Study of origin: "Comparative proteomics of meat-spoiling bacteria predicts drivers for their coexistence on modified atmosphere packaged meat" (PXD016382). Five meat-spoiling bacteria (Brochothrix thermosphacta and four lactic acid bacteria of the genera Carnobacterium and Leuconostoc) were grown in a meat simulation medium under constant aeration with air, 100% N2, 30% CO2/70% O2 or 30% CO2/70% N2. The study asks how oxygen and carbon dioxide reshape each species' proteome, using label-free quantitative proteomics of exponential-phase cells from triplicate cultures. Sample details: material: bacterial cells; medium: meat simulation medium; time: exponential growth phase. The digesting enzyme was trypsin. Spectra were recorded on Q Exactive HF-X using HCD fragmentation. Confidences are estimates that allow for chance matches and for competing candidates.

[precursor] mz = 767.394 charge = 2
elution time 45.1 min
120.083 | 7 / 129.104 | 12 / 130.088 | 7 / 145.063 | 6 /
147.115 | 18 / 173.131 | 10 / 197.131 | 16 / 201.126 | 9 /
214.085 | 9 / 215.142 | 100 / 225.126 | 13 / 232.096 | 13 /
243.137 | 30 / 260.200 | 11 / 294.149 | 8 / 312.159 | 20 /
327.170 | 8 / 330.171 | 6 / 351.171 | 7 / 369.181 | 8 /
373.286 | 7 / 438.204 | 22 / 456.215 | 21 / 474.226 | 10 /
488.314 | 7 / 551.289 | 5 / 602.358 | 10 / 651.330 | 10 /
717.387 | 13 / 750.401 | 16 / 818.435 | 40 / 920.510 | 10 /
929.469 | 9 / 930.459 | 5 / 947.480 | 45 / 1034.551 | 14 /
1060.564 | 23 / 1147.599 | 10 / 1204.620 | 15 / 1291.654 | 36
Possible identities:
1. EISGSLETDNDIIK: 99%
PTMs: none
Elemental formula: C64H108N16O27
Calculated mass: 1532.7570 Da
Share of listed intensity explained: 81%
Bond coverage: 12 of 13
Observed mass: 1532.773 Da
Order not fixed by the main ion series: E1-I2
Marked peaks:
120.083 | 7 (?) / 129.104 | 12 (y1-H2O) / 130.088 | 7 (y1-NH3) / 145.063 | 6 (int SG) /
147.115 | 18 (y1) / 173.131 | 10 (int IS-CO) / 197.131 | 16 (?) / 201.126 | 9 (int IS) /
214.085 | 9 (int SGS-H2O) / 215.142 | 100 (a2) / 225.126 | 13 (b2-H2O) / 232.096 | 13 (int SGS) /
243.137 | 30 (b2) / 260.200 | 11 (y2) / 294.149 | 8 (?) / 312.159 | 20 (b3-H2O) /
327.170 | 8 (?) / 330.171 | 6 (b3) / 351.171 | 7 (?) / 369.181 | 8 (b4-H2O) /
373.286 | 7 (y3) / 438.204 | 22 (?) / 456.215 | 21 (b5-H2O) / 474.226 | 10 (b5) /
488.314 | 7 (y4) / 551.289 | 5 (?) / 602.358 | 10 (y5) / 651.330 | 10 (?) /
717.387 | 13 (y6) / 750.401 | 16 (?) / 818.435 | 40 (y7) / 920.510 | 10 (?) /
929.469 | 9 (y8-H2O) / 930.459 | 5 (y8-NH3) / 947.480 | 45 (y8) / 1034.551 | 14 (?) /
1060.564 | 23 (y9) / 1147.599 | 10 (y10) / 1204.620 | 15 (y11) / 1291.654 | 36 (y12)